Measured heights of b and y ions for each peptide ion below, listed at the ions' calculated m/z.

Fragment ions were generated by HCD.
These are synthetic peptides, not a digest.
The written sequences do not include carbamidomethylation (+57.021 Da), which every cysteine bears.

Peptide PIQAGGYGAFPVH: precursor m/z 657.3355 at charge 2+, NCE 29
156.077   77.98 y1,
211.144   37.99 b2,
255.145   8.00 y2,
339.203   68.99 b3,
352.198   100.00 y3,
410.240   21.00 b4,
499.266   23.00 y4,
552.267   10.00 y11(2+),
570.303   7.00 y5,
608.809   4.00 y12(2+),
627.325   28.00 y6,
687.346   9.00 b7,
744.367   5.00 b8,
790.388   9.00 y7,
815.405   15.00 b9,
847.410   20.00 y8,
904.431   56.98 y9,
962.473   21.00 b10,
975.468   66.99 y10,
1103.527   32.01 y11,
1158.594   10.00 b12,
1216.611   8.00 y12

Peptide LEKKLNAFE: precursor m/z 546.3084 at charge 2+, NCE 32
148.060   100.00 y1,
243.134   50.00 b2,
295.129   74.02 y2,
371.229   14.00 b3,
399.248   9.00 b7(2+),
425.245   15.00 y7(2+),
472.782   29.00 b8(2+),
489.766   15.00 y8(2+),
499.324   10.00 b4,
612.408   15.00 b5,
721.388   26.00 y6,
726.451   8.00 b6,
797.488   42.99 b7,
849.483   96.00 y7,
978.525   23.00 y8

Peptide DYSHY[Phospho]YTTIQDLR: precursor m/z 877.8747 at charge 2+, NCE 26
175.119   18.01 y1,
288.203   100.00 y2,
403.230   6.00 y3,
503.188   20.00 b4,
531.289   24.00 y4,
644.373   9.00 y5,
695.314   73.00 y10(2+),
738.830   99.02 y11(2+),
745.420   17.00 y6,
746.218   34.01 b5,
820.361   66.99 y12(2+),
846.468   27.00 y7,
909.281   20.00 b6,
1009.531   38.99 y8,
1010.329   13.00 b7,
1111.377   6.00 b8,
1224.461   5.00 b9,
1252.561   49.00 y9,
1467.546   56.98 b11

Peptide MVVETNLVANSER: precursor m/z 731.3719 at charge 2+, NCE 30
175.119   11.00 y1,
231.116   100.00 b2,
304.162   3.00 y2,
330.185   25.00 b3,
391.194   9.00 y3,
459.227   10.00 b4,
502.262   1.00 y9(2+),
505.237   18.01 y4,
560.275   5.00 b5,
576.274   71.00 y5,
616.318   2.00 y11(2+),
674.318   3.00 b6,
675.342   71.00 y6,
787.402   8.00 b7,
788.426   30.00 y7,
886.470   2.00 b8,
902.469   41.99 y8,
1003.517   64.99 y9,
1132.559   60.01 y10,
1231.628   54.98 y11,
1330.696   3.00 y12

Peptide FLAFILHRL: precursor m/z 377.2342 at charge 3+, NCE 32
213.135   4.00 y3(2+),
261.160   15.00 b2,
269.677   8.00 y4(2+),
288.203   7.00 y2,
332.197   11.00 b3,
399.753   6.00 y6(2+),
425.262   54.00 y3,
538.346   100.00 y4,
651.430   45.00 y5,
798.498   18.01 y6,
869.536   7.00 y7

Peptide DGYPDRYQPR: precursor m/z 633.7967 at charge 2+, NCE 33
175.119   3.00 y1,
272.172   4.00 y2,
336.119   1.00 b3,
360.201   21.00 y5(2+),
400.230   1.00 y3,
466.241   5.00 y7(2+),
547.773   2.00 y8(2+),
563.294   3.00 y4,
576.283   100.00 y9(2+),
995.422   5.00 b8

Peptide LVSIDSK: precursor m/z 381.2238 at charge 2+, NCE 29
147.113   11.00 y1,
213.160   18.01 b2,
234.145   52.00 y2,
300.192   1.00 b3,
349.172   33.01 y3,
462.256   6.00 y4,
549.288   100.00 y5,
648.356   25.00 y6

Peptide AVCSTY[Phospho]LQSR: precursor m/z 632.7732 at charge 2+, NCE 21
171.113   6.00 b2,
175.119   1.00 y1,
262.151   4.00 y2,
331.143   18.01 b3,
390.210   3.00 y3,
418.175   2.00 b4,
503.294   6.00 y4,
519.223   1.00 b5,
547.720   100.00 y8(2+),
597.255   4.00 y9(2+),
746.323   9.00 y5,
762.253   2.00 b6,
847.371   10.00 y6,
875.337   1.00 b7,
934.403   27.00 y7,
1003.395   2.00 b8,
1094.434   12.00 y8

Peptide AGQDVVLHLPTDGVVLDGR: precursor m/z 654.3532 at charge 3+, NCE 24
129.066   14.00 b2,
175.119   2.00 y1,
232.140   32.01 y2,
257.124   24.00 b3,
280.164   10.00 y5(2+),
329.698   2.00 y6(2+),
347.167   21.00 y3,
372.151   25.00 b4,
410.719   5.00 b8(2+),
460.251   56.98 y4,
467.261   2.00 b9(2+),
471.220   20.00 b5,
514.772   38.99 y10(2+),
559.320   100.00 y5,
566.311   5.00 b11(2+),
570.288   9.00 b6,
571.314   10.00 y11(2+),
623.825   11.00 b12(2+),
639.844   23.00 y12(2+),
652.336   33.01 b13(2+),
658.388   11.00 y6,
683.372   5.00 b7,
696.386   29.00 y13(2+),
701.870   20.00 b14(2+),
715.410   32.01 y7,
745.920   62.99 y14(2+),
751.404   7.00 b15(2+),
795.454   35.01 y15(2+),
807.946   1.00 b16(2+),
820.431   13.00 b8,
830.437   21.00 y8,
852.968   83.01 y16(2+),
916.997   8.00 y17(2+),
931.484   12.00 y9,
933.515   25.00 b9,
945.508   11.00 y18(2+),
1028.537   47.00 y10,
1131.616   3.00 b11,
1141.621   7.00 y11,
1246.643   2.00 b12,
1278.680   2.00 y12,
1303.664   7.00 b13,
1402.733   5.00 b14

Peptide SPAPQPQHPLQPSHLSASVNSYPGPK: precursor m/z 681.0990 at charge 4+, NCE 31
147.113   3.78 y1,
185.092   88.67 b2,
244.166   15.10 y2,
256.129   49.05 b3,
301.187   9.44 y3,
398.240   100.00 y4,
422.209   3.78 b8(2+),
431.227   1.89 y8(2+),
481.241   7.55 b5,
501.588   3.78 b14(3+),
539.283   3.78 b15(3+),
553.777   3.78 y11(2+),
556.950   1.89 y16(3+),
561.303   7.55 y5,
591.307   3.78 b11(2+),
610.320   9.44 y12(2+),
648.335   15.10 y6,
672.681   3.78 y19(3+),
678.849   7.55 y13(2+),
683.349   5.66 b13(2+),
706.352   5.66 b7,
715.368   3.78 y20(3+),
722.365   1.89 y14(2+),
747.719   32.08 y21(3+),
751.879   5.66 b14(2+),
762.378   37.74 y7,
770.891   18.87 y15(2+),
822.756   24.52 y23(3+),
843.411   5.66 b8,
846.435   11.32 y24(3+),
861.446   18.87 y8,
891.463   7.55 y17(2+),
930.971   3.78 b18(2+),
939.989   33.96 y18(2+),
948.479   28.30 y9,
980.505   3.78 b19(2+),
1008.518   5.66 y19(2+),
1019.516   24.52 y10,
1106.548   62.26 y11,
1121.074   32.08 y21(2+),
1181.606   3.78 b11,
1219.632   18.87 y12,
1540.775   9.44 y15

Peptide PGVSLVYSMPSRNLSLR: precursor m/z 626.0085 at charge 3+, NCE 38
155.081   100.00 b2,
175.119   68.02 y1,
254.150   22.00 b3,
341.182   11.00 b4,
471.778   10.00 y8(2+),
537.298   4.00 y9(2+),
580.814   15.00 y10(2+),
602.362   3.00 y5,
662.346   43.99 y11(2+),
711.880   48.00 y12(2+),
768.422   28.00 y13(2+),
803.430   9.00 b8,
811.938   77.00 y14(2+),
861.472   17.00 y15(2+),
889.983   56.01 y16(2+)

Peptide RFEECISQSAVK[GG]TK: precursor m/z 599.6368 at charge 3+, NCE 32
147.113   12.00 y1,
248.160   10.00 y2,
361.650   11.00 b5(2+),
418.192   6.00 b6(2+),
433.219   9.00 b3,
461.708   21.00 b7(2+),
490.298   37.01 y3,
562.262   35.01 b4,
589.367   36.01 y4,
660.404   36.01 y5,
722.293   100.00 b5,
747.436   79.98 y6,
835.377   48.00 b6,
875.495   20.00 y7,
922.409   27.00 b7,
962.527   32.01 y8,
1050.467   12.00 b8

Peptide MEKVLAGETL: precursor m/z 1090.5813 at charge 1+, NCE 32
233.150   6.00 y2,
261.090   15.00 b2,
389.185   36.01 b3,
488.254   100.00 b4,
490.251   6.00 y5,
601.338   52.98 b5,
603.335   13.00 y6,
672.375   54.00 b6,
702.403   3.00 y7,
729.396   14.00 b7,
830.498   18.01 y8,
858.439   28.00 b8,
959.487   15.00 b9